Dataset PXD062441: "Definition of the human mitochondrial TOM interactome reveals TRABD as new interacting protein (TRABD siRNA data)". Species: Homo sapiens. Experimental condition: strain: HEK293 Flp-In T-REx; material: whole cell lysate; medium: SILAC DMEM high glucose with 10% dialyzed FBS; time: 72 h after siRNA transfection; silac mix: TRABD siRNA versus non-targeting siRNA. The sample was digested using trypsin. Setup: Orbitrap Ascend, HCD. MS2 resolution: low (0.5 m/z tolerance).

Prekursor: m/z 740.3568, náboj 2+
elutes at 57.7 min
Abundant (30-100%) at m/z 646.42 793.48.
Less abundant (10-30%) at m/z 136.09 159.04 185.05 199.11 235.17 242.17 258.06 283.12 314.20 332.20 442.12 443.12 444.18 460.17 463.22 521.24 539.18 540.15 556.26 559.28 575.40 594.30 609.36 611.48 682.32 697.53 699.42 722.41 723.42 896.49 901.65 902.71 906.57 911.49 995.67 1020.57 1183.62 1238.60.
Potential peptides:
#1 EDTNNLFSVQFR[+10.0083] - 99%
Molecular formula: C58[13C]6H96N14[15N]4O22 | Precursor error: -2.6 ppm | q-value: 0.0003 | Protein match: Presequence protease, mitochondrial (PITRM1, Q5JRX3) | Species: Homo sapiens
Interpreted peaks:
  185.05 y1
  314.20 y2-18
  332.20 y2
  442.12 b4-18
  460.17 b4 or y3
  556.26 b5-18
  559.28 y4
  609.36 y10-18^2
  646.42 y5
  793.48 y6
  906.57 y7
  1020.57 y8